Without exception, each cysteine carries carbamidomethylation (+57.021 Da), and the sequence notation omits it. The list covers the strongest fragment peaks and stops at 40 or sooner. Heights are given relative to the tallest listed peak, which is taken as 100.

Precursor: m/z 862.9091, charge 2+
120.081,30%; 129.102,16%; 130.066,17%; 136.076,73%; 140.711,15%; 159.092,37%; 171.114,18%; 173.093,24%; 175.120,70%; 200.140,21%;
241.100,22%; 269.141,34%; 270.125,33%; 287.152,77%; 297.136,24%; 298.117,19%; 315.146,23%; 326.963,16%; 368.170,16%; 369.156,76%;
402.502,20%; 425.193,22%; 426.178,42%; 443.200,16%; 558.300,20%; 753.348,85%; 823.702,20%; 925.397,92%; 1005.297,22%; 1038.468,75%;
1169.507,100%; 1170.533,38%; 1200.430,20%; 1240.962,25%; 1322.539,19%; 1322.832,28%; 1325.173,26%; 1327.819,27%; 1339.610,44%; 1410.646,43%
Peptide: QWAGIMIGDEAYAGSR
Reliability: 0.99
Also possible: -
Mods: none; Intensity explained: 65%; Stretches of unproven order: Q1-W2, G8-D9, E10-S15
Fragment matches: y11 = 1169.51 | y9 = 925.40 | y7 = 753.35 | a2 = 287.15 | b3-NH3 = 369.16 | y10 = 1038.47 | imm(Y) = 136.08 | y1 = 175.12 | y13 = 1339.61 | y14 = 1410.65 | b4-NH3 = 426.18 | imm(W) = 159.09 | b2-H2O = 297.14 | b2 = 315.15 | b4-H2O = 425.19 | b2-NH3 = 298.12 | b3-H2O = 368.17 | b4 = 443.20

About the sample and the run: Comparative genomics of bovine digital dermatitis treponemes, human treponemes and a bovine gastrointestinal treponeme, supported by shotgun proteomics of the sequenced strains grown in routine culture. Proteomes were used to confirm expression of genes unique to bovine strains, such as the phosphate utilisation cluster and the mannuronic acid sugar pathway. The sample: organism: Treponema pedis; material: cell pellet. Proteins were subjected to digestion with trypsin. Acquisition instrument: Q Exactive.